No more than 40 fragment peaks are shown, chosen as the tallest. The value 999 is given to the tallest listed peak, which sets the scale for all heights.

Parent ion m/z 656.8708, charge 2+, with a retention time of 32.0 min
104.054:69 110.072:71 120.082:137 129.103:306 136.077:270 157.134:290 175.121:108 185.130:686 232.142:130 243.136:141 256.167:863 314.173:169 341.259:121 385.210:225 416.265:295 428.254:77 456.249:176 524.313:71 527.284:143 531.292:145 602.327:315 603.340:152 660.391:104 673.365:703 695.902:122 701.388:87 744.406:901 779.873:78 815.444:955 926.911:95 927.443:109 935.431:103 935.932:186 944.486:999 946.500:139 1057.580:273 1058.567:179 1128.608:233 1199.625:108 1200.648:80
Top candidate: IAALEAAAADLAGR, probability 99%
Modifications: none | Chemical formula: C56H97N17O19 | Calculated mass: 1311.7147 Da | Error: +9.4 ppm | Share of listed intensity explained: 71% | Bonds covered: 11 of 13 | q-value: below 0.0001 | From protein: Uncharacterized protein (C3Y92_19130, A0A4P6HUQ9)
Fragment ions:
175.121 → y1
232.142 → y2
416.265 → y4
531.292 → y5
602.327 → y6
673.365 → y7
744.406 → y8
815.444 → y9
944.486 → y10
1057.580 → y11
1128.608 → y12
185.130 → b2
256.167 → b3
157.134 → a2
243.136 → LE internal
314.173 → ALE internal
385.210 → AALE internal

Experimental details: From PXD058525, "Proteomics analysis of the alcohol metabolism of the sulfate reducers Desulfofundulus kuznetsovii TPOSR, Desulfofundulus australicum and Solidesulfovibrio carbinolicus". Experimental condition: material: cells; genotype: wild type; treatment: electron donor: ethanol; dose: 20 mM; medium: sulfate basal medium with cobalt and vitamin B12; time: mid-exponential phase. Digestion: trypsin. Spectra were recorded on Orbitrap Exploris 480 using HCD fragmentation.